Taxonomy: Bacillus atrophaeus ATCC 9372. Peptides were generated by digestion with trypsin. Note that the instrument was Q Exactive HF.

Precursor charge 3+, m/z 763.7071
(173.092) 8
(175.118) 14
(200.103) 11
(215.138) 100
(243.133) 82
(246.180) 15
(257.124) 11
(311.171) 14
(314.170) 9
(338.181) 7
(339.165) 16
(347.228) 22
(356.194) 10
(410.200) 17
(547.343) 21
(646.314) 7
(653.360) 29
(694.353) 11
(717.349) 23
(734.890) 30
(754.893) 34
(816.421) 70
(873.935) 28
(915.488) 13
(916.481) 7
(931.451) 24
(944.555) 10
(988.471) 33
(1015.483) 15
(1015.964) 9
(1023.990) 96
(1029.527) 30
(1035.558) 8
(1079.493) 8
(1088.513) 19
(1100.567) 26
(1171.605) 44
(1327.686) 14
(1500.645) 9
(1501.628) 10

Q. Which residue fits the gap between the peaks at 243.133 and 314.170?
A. The gap is 71.037, which matches alanine (A), residue mass 71.037.

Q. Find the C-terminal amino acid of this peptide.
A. Lysine, K.

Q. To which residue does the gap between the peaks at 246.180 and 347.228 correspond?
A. The match is threonine (T): gap 101.048, residue mass 101.048.

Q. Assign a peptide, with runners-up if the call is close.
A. LEANDDYYGGRPYLDTVTVK (99%)

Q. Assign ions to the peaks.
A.
mz,ion
246.180,y2 +VK
347.228,y3 +T
547.343,y5 +TV
653.360,y12²⁺
734.890,y13²⁺ +Y
816.421,y14²⁺ +Y
873.935,y15²⁺ +D
931.451,y16²⁺ +D
988.471,y17²⁺ +N
1023.990,y18²⁺ +A
1088.513,y19²⁺ +E
243.133,b2 +LE
314.170,b3 +A
1015.483,y18-NH3²⁺
410.200,b4-H2O
215.138,a2
Likely interfering peptide: QAGVAANVVAEINDR, 2+, precursor 763.90. Ions: y1 175.118, b2 200.103, b3 257.124, b4 356.194, y5 646.314, y6 717.349, y8 915.488, y9 1029.527, y10 1100.567, y11 1171.605, y13 1327.686